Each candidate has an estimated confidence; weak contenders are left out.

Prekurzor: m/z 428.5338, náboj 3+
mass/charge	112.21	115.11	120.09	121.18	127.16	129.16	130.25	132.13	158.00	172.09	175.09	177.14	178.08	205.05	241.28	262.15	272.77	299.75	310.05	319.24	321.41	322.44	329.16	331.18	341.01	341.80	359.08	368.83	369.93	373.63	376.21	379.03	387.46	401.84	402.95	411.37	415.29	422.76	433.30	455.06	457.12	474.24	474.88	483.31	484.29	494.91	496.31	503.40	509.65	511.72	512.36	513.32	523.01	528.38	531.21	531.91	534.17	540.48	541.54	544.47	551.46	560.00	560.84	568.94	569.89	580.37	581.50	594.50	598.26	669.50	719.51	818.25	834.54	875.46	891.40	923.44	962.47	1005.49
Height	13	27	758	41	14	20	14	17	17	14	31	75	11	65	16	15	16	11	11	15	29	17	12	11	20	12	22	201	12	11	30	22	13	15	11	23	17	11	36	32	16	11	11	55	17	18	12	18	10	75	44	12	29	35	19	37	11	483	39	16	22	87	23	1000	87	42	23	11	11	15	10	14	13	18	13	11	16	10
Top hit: FGGGGGDRFGGGSR
Posterior probability: 0.99
Alternatives: nothing close
Calculated mass: 1282.5803 Da
Share of listed intensity explained: 66%
Backbone bonds with an ion: 5 of 13
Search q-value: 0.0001
From protein: Putative transcriptional regulator, cold shock protein (TK0001_2794, A0A1P8QSU0)
Protein positions: 176-189
Organism: Methylorubrum extorquens
Peak labels:
- y1, 175.09
- y6, 580.37
- y7²⁺, 368.83
- y12²⁺, 540.48
- y13²⁺, 568.94
- b2, 205.05
- y13-H2O²⁺, 560.00
- a2, 177.14
- F immonium, 120.09

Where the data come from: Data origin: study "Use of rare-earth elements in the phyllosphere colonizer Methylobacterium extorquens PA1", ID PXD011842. The sample was obtained from Methylorubrum extorquens PA1. Experimental condition: strain: PA1; material: bacterial cells. Proteolysis was carried out with trypsin. The fragmentation method was HCD, and the measurements were made on Orbitrap Fusion. Fragments were measured at unit resolution, so match them within 0.5 m/z.